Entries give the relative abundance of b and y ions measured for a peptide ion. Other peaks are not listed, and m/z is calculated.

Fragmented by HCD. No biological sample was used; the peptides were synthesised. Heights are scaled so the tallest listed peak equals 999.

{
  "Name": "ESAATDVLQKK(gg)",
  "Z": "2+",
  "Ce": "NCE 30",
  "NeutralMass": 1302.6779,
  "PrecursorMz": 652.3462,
  "MZ": [217.082, 261.156, 288.119, 359.156, 389.251, 460.204, 473.272, 508.790, 517.309, 575.231, 587.825, 630.393, 674.299, 729.462, 844.489, 915.442, 945.536, 1016.573, 1087.611, 1174.643],
  "rel_int": [150, 310, 380, 240, 699, 50, 90, 50, 390, 90, 50, 889, 70, 430, 709, 20, 999, 350, 150, 10],
  "annotation": ["b2", "y1", "b3", "b4", "y2", "b5", "y7(2+)", "y8(2+)", "y3", "b6", "y10(2+)", "y4", "b7", "y5", "y6", "b9", "y7", "y8", "y9", "y10"]
}

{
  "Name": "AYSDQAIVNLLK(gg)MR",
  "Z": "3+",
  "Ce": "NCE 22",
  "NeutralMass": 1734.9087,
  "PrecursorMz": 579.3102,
  "MZ": [175.119, 235.108, 306.159, 322.140, 331.194, 387.736, 437.167, 444.758, 494.292, 548.297, 550.834, 565.225, 586.353, 636.262, 650.382, 661.381, 707.895, 749.346, 751.411, 774.465, 832.943, 848.415, 888.508, 962.458, 987.577, 1075.542, 1100.661, 1171.698],
  "rel_int": [30, 240, 70, 30, 20, 20, 10, 50, 60, 190, 30, 20, 40, 50, 50, 210, 80, 70, 999, 60, 60, 30, 120, 50, 110, 30, 20, 10],
  "annotation": ["y1", "b2", "y2", "b3", "y4(2+)", "y5(2+)", "b4", "y6(2+)", "y7(2+)", "y3", "y8(2+)", "b5", "y9(2+)", "b6", "y10(2+)", "y4", "y11(2+)", "b7", "y12(2+)", "y5", "y13(2+)", "b8", "y6", "b9", "y7", "b10", "y8", "y9"]
}

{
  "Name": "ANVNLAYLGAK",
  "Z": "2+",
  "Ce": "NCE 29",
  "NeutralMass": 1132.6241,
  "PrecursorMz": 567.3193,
  "MZ": [147.113, 186.087, 218.150, 275.171, 285.156, 388.255, 399.199, 512.283, 551.319, 622.356, 735.440, 849.483, 948.551],
  "rel_int": [140, 839, 40, 140, 150, 100, 40, 40, 250, 729, 470, 999, 519],
  "annotation": ["y1", "b2", "y2", "y3", "b3", "y4", "b4", "b5", "y5", "y6", "y7", "y8", "y9"]
}

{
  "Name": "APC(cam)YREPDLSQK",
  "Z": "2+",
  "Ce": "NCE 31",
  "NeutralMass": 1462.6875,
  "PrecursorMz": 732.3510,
  "MZ": [147.113, 169.097, 275.171, 329.128, 344.187, 362.203, 475.287, 492.191, 495.211, 590.314, 595.269, 648.292, 659.298, 687.367, 696.832, 777.335, 816.410, 874.388, 972.511, 989.415, 1102.499, 1135.574, 1189.531, 1295.605, 1317.589],
  "rel_int": [380, 130, 230, 130, 40, 420, 709, 30, 100, 40, 110, 260, 100, 240, 569, 220, 40, 20, 30, 999, 320, 90, 330, 130, 240],
  "annotation": ["y1", "b2", "y2", "b3", "y6(2+)", "y3", "y4", "b4", "b8(2+)", "y5", "b10(2+)", "b5", "b11(2+)", "y6", "y11(2+)", "b6", "y7", "b7", "y8", "b8", "b9", "y9", "b10", "y10", "b11"]
}

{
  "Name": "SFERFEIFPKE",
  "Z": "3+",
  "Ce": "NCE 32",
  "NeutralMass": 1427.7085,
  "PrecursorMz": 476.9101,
  "MZ": [148.060, 235.108, 260.642, 276.155, 373.208, 398.685, 520.277, 533.290, 597.811, 633.361, 667.320, 671.346, 762.403, 796.362, 909.446, 1056.515],
  "rel_int": [80, 130, 30, 280, 999, 30, 330, 120, 490, 60, 70, 120, 20, 470, 170, 30],
  "annotation": ["y1", "b2", "y4(2+)", "y2", "y3", "b6(2+)", "y4", "y8(2+)", "y9(2+)", "y5", "b5", "y10(2+)", "y6", "b6", "b7", "b8"]
}

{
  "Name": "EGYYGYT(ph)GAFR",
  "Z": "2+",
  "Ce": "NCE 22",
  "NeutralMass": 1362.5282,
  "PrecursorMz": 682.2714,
  "MZ": [175.119, 187.071, 322.187, 350.135, 393.224, 426.176, 450.246, 507.708, 513.198, 570.219, 589.239, 617.750, 631.260, 733.283, 794.323, 851.345, 1014.408, 1177.471],
  "rel_int": [80, 80, 130, 370, 40, 10, 160, 509, 80, 40, 220, 50, 200, 30, 180, 999, 460, 30],
  "annotation": ["y1", "b2", "y2", "b3", "y3", "y7(2+)", "y4", "y8(2+)", "b4", "b5", "y9(2+)", "y10(2+)", "y5", "b6", "y6", "y7", "y8", "y9"]
}

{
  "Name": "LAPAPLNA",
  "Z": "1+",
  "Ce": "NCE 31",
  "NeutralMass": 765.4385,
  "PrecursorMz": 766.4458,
  "MZ": [185.128, 204.098, 282.181, 317.182, 353.218, 414.235, 450.271, 485.272, 563.355, 582.325, 653.362],
  "rel_int": [20, 180, 100, 50, 50, 999, 30, 80, 30, 500, 30],
  "annotation": ["b2", "y2", "b3", "y3", "b4", "y4", "b5", "y5", "b6", "y6", "y7"]
}

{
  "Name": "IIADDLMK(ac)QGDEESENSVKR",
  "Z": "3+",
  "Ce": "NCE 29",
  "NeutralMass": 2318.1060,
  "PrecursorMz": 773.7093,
  "MZ": [175.119, 227.175, 298.213, 303.214, 402.282, 413.239, 489.314, 539.262, 603.357, 625.286, 689.316, 732.400, 774.368, 819.432, 839.889, 896.431, 948.474, 953.944, 1011.458, 1046.976, 1077.517, 1103.518, 1192.544, 1249.566, 1377.624, 1547.730],
  "rel_int": [130, 470, 70, 50, 20, 10, 50, 20, 90, 80, 90, 40, 440, 120, 240, 160, 80, 130, 160, 999, 90, 120, 60, 370, 190, 90],
  "annotation": ["y1", "b2", "b3", "y2", "y3", "b4", "y4", "y9(2+)", "y5", "y11(2+)", "y12(2+)", "y6", "y13(2+)", "y7", "y14(2+)", "y15(2+)", "y8", "y16(2+)", "y17(2+)", "y18(2+)", "y9", "y19(2+)", "y10", "y11", "y12", "y13"]
}